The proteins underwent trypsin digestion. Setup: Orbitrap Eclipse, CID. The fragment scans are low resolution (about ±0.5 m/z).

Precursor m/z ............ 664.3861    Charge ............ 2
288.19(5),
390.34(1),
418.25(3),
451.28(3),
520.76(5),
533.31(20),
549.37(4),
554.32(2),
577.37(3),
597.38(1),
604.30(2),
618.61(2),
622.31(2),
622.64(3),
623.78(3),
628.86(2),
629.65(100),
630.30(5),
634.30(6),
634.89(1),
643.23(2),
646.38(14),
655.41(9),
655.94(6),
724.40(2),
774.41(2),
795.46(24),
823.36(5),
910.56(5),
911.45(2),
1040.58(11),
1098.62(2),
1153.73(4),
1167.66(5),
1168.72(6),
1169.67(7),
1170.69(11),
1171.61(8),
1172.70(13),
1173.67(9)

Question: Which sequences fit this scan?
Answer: [TMTpro]-LDAGLHELR
Reliability: near certain

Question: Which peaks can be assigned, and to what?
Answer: 288.19 y2; 390.34 a1; 418.25 b1; 520.76 b7^2+; 533.31 b2; 554.32 y4; 577.37 b8^2+; 643.23 b4-H2O; 655.41 precursor-H2O^2+; 774.41 b5; 795.46 y7; 910.56 y8; 1040.58 b7; 1153.73 b8

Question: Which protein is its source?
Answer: Putative ABC transporter ATP-binding protein (KY5_7779, A0A291QMP8), residues 169 to 177.

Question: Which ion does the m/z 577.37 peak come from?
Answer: m/z: 577.37 | Ion: b8^2+ | Description: the first 8 residues (LDAGLHEL), charge 2+

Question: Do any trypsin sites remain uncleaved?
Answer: There are none.